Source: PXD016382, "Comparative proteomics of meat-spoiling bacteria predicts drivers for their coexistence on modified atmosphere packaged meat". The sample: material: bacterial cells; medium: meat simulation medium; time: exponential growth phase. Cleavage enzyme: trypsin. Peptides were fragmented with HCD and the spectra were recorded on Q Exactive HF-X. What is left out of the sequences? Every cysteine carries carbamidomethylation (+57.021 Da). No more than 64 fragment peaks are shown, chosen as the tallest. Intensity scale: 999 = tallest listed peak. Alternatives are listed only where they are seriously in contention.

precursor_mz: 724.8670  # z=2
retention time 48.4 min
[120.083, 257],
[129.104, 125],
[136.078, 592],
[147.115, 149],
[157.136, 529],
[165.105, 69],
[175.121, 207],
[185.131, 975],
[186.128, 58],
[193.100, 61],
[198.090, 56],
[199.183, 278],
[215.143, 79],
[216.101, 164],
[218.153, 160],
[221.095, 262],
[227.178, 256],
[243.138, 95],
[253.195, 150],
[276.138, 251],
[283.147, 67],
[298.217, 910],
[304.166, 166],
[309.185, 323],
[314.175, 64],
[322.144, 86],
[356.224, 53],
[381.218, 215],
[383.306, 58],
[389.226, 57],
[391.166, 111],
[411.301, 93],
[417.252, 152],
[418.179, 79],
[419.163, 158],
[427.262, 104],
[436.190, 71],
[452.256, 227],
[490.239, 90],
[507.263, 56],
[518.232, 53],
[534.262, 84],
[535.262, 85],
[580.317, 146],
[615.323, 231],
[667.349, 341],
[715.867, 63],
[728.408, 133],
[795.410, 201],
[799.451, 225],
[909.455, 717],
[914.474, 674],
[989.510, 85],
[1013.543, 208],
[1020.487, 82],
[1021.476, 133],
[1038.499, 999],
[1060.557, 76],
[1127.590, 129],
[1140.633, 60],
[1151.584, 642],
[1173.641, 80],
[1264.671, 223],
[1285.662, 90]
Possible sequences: {"YGTNVDALYAYAK": "almost certain"}
Elemental formula: C67H97N15O21 | Calculated mass: 1447.6983 Da | Bonds covered: 12 of 12
Peak assignments: 129.104 (y(1)-H2O), 136.078 (immonium Y), 147.115 (y(1)), 193.100 (a(2)), 218.153 (y(2)), 221.095 (b(2)), 322.144 (b(3)), 381.218 (y(3)), 418.179 (b(4)-H2O), 419.163 (b(4)-NH3), 436.190 (b(4)), 452.256 (y(4)), 507.263 (a(5)), 518.232 (b(5)-NH3), 535.262 (b(5)), 615.323 (y(5)), 715.867 (precursor-H2O++), 728.408 (y(6)), 799.451 (y(7)), 914.474 (y(8)), 1013.543 (y(9)), 1127.590 (y(10)), 1285.662 (y(12))
Probably co-isolated: ALLLENQSYIER, 2+, precursor 724.90. Ions: 175.121 (y(1)), 185.131 (b(2)), 298.217 (b(3)), 304.166 (y(2)), 411.301 (b(4)), 417.252 (y(3)), 580.317 (y(4)), 667.349 (y(5)), 795.410 (y(6)), 909.455 (y(7)), 1038.499 (y(8)), 1151.584 (y(9)), 1264.671 (y(10))